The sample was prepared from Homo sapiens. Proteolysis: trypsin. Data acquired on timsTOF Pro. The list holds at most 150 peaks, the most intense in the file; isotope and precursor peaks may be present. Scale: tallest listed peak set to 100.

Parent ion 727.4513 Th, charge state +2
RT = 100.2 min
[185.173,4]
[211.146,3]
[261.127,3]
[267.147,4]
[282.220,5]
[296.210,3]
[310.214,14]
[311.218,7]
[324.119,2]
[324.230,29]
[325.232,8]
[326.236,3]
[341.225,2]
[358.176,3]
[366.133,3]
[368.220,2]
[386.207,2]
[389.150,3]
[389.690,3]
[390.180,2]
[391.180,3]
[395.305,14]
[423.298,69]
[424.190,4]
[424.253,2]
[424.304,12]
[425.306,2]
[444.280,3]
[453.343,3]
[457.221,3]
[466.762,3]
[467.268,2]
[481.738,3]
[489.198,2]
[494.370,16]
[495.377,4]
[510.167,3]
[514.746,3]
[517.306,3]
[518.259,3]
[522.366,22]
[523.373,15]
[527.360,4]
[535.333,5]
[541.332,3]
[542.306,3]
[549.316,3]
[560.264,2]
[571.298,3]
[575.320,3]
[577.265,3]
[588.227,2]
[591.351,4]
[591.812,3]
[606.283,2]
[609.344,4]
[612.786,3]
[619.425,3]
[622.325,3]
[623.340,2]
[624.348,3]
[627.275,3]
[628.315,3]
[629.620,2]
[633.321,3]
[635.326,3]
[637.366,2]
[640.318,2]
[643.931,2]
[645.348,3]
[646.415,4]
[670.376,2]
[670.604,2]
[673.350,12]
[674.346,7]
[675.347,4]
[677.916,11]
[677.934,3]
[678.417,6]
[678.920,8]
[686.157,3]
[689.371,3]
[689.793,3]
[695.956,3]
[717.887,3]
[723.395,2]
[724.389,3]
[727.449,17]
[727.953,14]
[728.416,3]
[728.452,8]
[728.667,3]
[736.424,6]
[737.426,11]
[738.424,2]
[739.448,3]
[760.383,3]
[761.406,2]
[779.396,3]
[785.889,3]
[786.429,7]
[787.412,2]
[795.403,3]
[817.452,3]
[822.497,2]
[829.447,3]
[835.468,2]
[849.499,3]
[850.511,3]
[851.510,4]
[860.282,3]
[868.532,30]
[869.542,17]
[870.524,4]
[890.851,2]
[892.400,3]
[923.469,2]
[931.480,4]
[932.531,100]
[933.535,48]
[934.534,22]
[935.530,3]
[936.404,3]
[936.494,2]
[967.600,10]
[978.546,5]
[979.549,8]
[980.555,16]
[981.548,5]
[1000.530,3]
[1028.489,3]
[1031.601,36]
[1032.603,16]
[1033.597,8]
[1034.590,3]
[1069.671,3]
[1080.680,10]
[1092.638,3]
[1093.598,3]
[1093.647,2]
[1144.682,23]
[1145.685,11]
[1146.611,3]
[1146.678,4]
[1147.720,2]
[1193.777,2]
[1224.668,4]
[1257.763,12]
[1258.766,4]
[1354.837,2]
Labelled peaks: {"591.351": "y5+", "835.468": "y7+", "932.531": "y8+", "466.762": "y8++", "1031.601": "y9+", "1144.682": "y10+", "1257.763": "y11+", "1354.837": "y12+", "677.916": "y12++", "310.214": "b3+", "423.298": "b4+", "522.366": "b5+", "619.425": "b6+", "868.532": "y8-CH4SO+", "967.600": "y9-CH4SO+", "1080.680": "y10-CH4SO+", "1193.777": "y11-CH4SO+", "282.220": "a3+", "395.305": "a4+", "494.370": "a5+", "727.449": "parent++", "211.146": "int PI", "261.127": "int M[Oxidation]L", "324.230": "int PII", "311.218": "b3+ isotope", "325.232": "int PII isotope", "326.236": "int PII 2nd isotope", "424.304": "b4+ isotope", "425.306": "b4+ 2nd isotope", "467.268": "y8++ isotope", "495.377": "a5+ isotope", "523.373": "b5+ isotope", "678.417": "y12++ isotope", "678.920": "y12++ 2nd isotope", "727.953": "parent++ isotope", "728.452": "parent++ 2nd isotope", "869.542": "y8-CH4SO+ isotope", "933.535": "y8+ isotope", "934.534": "y8+ 2nd isotope", "935.530": "y8+ 3rd isotope", "1032.603": "y9+ isotope", "1145.685": "y10+ isotope", "1258.766": "y11+ isotope"}
Peptide candidates:
  VPIIVPIMM[Oxidation]LAIK (90%)
  VPIIVPIM[Oxidation]MLAIK (10%)
Modifications: oxidation on M9 | Molecular formula: C69H124N14O15S2 | Calculated monoisotopic mass: 1452.8812 Da | Precursor error: +4.7 ppm | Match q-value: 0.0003 | Residues whose order the peaks leave open: I7-M8, M9-K13